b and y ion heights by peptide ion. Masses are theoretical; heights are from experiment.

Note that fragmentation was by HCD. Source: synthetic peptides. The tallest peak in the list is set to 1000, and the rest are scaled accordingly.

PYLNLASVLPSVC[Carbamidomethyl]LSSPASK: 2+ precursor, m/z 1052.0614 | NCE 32
picco 1132.567: 1000 [y11+]
picco 488.250: 420 [b4+]
picco 261.123: 403 [b2+]
picco 1245.651: 376 [y12+]
picco 1502.788: 302 [y15+]
picco 402.235: 283 [y4+]
picco 1431.751: 271 [y14+]
picco 374.207: 240 [b3+]
picco 601.334: 213 [b5+]
picco 576.299: 200 [y6+]
picco 489.267: 185 [y5+]
picco 672.372: 183 [b6+]
picco 849.413: 139 [y8+]
picco 1344.719: 132 [y13+]
picco 147.113: 92 [y1+]
picco 1729.915: 92 [y17+]
picco 971.556: 88 [b9+]
picco 689.383: 79 [y7+]
picco 1035.514: 72 [y10+]

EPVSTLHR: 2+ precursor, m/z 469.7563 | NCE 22
picco 613.342: 1000 [y5+]
picco 312.178: 476 [y2+]
picco 307.174: 447 [y5++]
picco 356.709: 429 [y6++]
picco 425.262: 420 [y3+]
picco 526.310: 417 [y4+]
picco 405.235: 389 [y7++]
picco 712.410: 373 [y6+]
picco 175.119: 334 [y1+]
picco 227.103: 70 [b2+]
picco 764.394: 65 [b7+]
picco 326.171: 48 [b3+]
picco 413.203: 18 [b4+]
picco 263.658: 12 [y4++]

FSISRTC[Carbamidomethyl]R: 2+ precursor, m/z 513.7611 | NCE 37
picco 175.119: 1000 [y1+]
picco 235.108: 390 [b2+]
picco 436.197: 166 [y3+]
picco 852.403: 146 [b7+]
picco 440.227: 142 [y7++]
picco 396.711: 120 [y6++]

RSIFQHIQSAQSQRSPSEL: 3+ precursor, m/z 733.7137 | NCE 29
picco 385.209: 1000 [b6++]
picco 632.352: 688 [b5+]
picco 769.410: 549 [b6+]
picco 505.780: 460 [b8++]
picco 1189.581: 409 [y11+]
picco 1317.639: 377 [y12+]
picco 441.751: 272 [b7++]
picco 903.453: 214 [y8+]
picco 1102.549: 177 [y10+]
picco 1031.512: 171 [y9+]
picco 882.494: 157 [b7+]
picco 549.296: 153 [b9++]
picco 132.102: 140 [y1+]
picco 648.844: 139 [b11++]
picco 1034.520: 132 [b18++]
picco 1430.723: 114 [y13+]
picco 834.440: 97 [b14++]
picco 584.815: 90 [b10++]
picco 445.229: 89 [y4+]
picco 659.323: 78 [y12++]
picco 969.998: 65 [b17++]
picco 1010.553: 64 [b8+]
picco 784.395: 64 [y14++]
picco 357.224: 61 [b3+]
picco 261.145: 47 [y2+]